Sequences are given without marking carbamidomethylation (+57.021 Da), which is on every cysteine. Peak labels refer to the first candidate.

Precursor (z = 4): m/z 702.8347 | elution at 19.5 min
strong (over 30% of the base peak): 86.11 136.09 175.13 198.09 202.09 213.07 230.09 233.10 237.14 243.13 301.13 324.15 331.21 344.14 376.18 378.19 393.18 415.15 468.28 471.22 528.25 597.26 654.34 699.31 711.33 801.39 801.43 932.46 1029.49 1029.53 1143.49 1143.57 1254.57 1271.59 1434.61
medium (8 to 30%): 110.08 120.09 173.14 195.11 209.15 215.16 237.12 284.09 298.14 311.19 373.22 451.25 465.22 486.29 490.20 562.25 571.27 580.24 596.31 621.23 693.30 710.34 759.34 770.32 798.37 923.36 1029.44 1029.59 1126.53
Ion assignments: 175.13 = y1, 331.21 = y3, 468.28 = y4, 654.34 = y5, 801.43 = y6, 932.46 = y7, 1029.49 = y8, 1143.57 = y9, 1271.59 = y10, 1254.57 = y21²⁺, 415.15 = b4, 528.25 = b5, 451.25 = y4-NH3, 1126.53 = y9-NH3, 759.34 = y12-H2O²⁺, 284.09 = b3-NH3, 597.26 = b6-H2O, 710.34 = b7-H2O, 711.33 = b7-NH3, 376.18 = PMF internal, 393.18 = TYQ internal, 471.22 = FWH internal, 562.25 = PMFW internal, 699.31 = PMFWH internal, 798.37 = PMFWHV internal
Possible sequences:
1) NDANLSLATIEMTYQNPMFWHVGR [almost certain, 99%]
Mods: none; Formula: C124H186N34O37S2; Neutral mass: 2807.310 Da; Residues the ladder does not order: N1-A3, S6-Y14, V22-G23

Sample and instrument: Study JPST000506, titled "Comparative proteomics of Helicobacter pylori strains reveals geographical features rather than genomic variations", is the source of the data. Conditions of this sample: organism: Helicobacter pylori. Proteolysis was carried out with trypsin.